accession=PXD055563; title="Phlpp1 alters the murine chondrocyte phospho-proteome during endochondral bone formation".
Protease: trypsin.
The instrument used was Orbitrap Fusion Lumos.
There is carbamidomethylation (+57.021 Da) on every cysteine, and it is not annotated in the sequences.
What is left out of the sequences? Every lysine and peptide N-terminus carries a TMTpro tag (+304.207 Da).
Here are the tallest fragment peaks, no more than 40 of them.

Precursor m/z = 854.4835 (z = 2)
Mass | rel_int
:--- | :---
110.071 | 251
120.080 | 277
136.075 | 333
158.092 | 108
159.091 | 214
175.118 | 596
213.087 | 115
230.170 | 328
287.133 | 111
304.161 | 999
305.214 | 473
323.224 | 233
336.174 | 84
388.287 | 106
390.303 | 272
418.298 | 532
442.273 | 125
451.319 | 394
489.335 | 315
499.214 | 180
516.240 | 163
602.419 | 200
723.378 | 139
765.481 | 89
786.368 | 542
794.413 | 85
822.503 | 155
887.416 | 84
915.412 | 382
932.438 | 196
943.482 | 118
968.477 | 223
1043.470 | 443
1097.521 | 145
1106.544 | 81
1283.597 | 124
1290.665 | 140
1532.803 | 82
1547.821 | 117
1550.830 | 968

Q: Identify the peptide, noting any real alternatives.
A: LALYGLGSIPDER
Confidence: 0.99
Next best: none found

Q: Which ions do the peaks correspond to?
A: immonium Y (136.075) | y1-NH3 (158.092) | y1 (175.118) | internal-PD (213.087) | y2-NH3 (287.133) | y2 (304.161) | intact tag (305.214) | a1 (390.303) | b1 (418.298) | b2 (489.335) | y4-NH3 (499.214) | y4 (516.240) | b3 (602.419) | b4 (765.481) | b5 (822.503) | y9 (943.482) | y10 (1106.544) | y12 (1290.665)

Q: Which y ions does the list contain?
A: y1, y2, y4, y9, y10 and y12.

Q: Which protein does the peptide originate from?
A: Double-strand break repair protein MRE11 (Mre11, Q61216), residues 176 to 188.